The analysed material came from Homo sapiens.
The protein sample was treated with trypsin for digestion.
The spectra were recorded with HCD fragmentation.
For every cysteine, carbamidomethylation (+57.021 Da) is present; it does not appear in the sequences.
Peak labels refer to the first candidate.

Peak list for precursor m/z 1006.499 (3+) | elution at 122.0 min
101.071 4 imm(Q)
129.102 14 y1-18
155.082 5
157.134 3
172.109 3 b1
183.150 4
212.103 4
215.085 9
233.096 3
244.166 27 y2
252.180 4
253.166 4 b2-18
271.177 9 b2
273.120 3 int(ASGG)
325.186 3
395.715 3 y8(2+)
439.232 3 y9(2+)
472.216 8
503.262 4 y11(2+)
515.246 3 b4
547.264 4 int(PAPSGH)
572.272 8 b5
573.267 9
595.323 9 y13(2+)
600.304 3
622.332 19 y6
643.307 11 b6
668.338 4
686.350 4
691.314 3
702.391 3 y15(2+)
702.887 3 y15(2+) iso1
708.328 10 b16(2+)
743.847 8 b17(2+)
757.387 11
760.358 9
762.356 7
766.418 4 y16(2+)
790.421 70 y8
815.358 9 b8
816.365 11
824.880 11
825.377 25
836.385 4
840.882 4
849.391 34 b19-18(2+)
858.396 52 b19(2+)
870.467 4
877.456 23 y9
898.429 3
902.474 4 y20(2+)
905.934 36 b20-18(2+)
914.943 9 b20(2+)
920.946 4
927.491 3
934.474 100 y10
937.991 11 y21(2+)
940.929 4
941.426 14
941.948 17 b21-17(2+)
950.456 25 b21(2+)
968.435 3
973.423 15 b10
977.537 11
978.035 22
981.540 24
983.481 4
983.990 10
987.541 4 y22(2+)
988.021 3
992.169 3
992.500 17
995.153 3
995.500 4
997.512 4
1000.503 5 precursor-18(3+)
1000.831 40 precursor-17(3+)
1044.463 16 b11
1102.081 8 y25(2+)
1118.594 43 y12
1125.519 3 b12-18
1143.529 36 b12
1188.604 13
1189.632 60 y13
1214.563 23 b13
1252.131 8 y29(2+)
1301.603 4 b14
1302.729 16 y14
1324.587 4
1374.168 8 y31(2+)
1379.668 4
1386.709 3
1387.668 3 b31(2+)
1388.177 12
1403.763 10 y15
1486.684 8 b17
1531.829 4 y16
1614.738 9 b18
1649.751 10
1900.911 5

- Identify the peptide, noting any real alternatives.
  [+43.0058]-KVDEGAGDSAAVASGGAQTLALAGSPAPSGHPK
Est. probability: 99%
Runners-up: none in contention